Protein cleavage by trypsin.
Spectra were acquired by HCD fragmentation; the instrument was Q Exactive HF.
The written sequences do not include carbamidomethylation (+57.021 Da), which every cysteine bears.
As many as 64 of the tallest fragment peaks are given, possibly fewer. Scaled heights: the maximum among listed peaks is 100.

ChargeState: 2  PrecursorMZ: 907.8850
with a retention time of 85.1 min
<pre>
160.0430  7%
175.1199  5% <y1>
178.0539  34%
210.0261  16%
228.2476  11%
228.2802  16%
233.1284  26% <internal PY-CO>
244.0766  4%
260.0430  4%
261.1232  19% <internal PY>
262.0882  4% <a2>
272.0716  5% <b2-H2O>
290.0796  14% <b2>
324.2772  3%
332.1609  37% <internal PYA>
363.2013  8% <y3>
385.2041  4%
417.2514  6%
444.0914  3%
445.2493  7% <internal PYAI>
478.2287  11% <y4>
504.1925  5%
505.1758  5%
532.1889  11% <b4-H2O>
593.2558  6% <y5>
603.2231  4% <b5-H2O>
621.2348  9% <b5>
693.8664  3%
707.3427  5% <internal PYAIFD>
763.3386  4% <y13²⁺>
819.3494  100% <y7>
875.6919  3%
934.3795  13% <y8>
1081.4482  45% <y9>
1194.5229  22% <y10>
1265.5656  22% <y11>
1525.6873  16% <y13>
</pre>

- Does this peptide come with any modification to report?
  Nope.

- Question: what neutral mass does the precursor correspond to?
  1813.755 Da, where the mass equals 2 times (m/z − 1.00728).

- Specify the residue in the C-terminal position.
  Arginine, i.e. R.

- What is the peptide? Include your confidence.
  ECPYAIFDPEDDTSR
Certainty: 0.99

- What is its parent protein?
  Nidogen-2 isoform X1 (LOC112467010, A0A6J1REG2, Temnothorax curvispinosus), residues 497 to 511; it is shared, with other genes numbering 1.